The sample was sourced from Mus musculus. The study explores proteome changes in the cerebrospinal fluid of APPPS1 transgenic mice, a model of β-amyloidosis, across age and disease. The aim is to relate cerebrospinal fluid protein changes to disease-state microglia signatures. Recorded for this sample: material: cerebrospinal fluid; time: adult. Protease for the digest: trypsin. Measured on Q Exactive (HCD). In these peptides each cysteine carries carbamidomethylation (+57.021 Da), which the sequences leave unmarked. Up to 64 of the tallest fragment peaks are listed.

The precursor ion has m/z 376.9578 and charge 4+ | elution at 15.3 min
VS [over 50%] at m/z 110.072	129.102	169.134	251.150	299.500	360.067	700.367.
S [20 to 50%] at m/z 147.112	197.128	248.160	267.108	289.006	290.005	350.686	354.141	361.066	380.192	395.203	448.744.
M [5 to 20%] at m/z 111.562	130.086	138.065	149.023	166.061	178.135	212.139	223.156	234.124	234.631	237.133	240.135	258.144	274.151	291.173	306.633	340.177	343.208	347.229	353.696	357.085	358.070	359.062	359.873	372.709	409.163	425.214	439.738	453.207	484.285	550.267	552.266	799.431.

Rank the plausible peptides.
LHEKTPVSEHVTK
Assignment confidence: very high
Other contenders: none

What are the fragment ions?
imm(H) = 110.07, y1-H2O = 129.10, y1-NH3 = 130.09, y1 = 147.11, internal PV-CO = 169.13, internal PV = 197.13, a2 = 223.16, y6³⁺ = 234.12, internal HV = 237.13, internal EK-H2O = 240.14, y2 = 248.16, b2 = 251.15, internal EK = 258.14, internal HE = 267.11, y8³⁺ = 299.50, y3 = 347.23, y6²⁺ = 350.69, b6²⁺ = 353.70, internal SEH = 354.14, b3 = 380.19, internal HEK = 395.20, y8-H2O²⁺ = 439.74, y8²⁺ = 448.74, internal VSEH = 453.21, y4 = 484.29, y6 = 700.37, y7 = 799.43